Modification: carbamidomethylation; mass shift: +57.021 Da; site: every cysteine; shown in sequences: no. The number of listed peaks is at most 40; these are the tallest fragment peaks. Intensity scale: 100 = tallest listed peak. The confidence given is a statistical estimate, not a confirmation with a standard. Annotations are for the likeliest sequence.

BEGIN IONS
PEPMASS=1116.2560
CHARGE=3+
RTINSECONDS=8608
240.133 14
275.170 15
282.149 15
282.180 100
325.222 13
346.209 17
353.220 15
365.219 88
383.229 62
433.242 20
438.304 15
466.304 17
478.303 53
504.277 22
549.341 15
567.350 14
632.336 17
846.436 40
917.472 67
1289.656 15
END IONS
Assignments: y(3) +AGK (275.17), y(4) +A (346.21), y(5) +S (433.24), y(6) +A (504.28), y(7) +Q (632.34), y(9) +DV (846.44), y(10) +A (917.47), y(14) (1289.66), b(3) +IAP (282.18), b(4) +A (353.22), b(5) +L (466.30), b(6) +T (567.35), b(6)-H2O (549.34), a(4) (325.22), internal APA (240.13), internal PALT (383.23)
Top hit: IAPALTIGDAELAEFRELFTASLADVQASAAGK (high)
Chemical formula: C149H240N38O49
Monoisotopic mass: 3345.7456 Da
Precursor mass error: +0.2 ppm
Matched intensity: 73%
Cleavages seen: 12 of 32
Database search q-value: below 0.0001
Precursor neutral mass: 3345.746 Da
Order not shown by the fragments: I1-P3, I7-F19, T20-L23, D25-V26, A31-K33

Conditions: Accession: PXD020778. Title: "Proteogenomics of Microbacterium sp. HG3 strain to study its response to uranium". The sample analysed here came from Microbacterium sp. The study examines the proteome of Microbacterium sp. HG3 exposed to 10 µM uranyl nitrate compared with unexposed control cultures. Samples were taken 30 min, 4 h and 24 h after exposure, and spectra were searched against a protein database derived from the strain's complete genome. The sample: strain: HG3. The digest was prepared with trypsin. What were the spectra measured on? Q Exactive HF.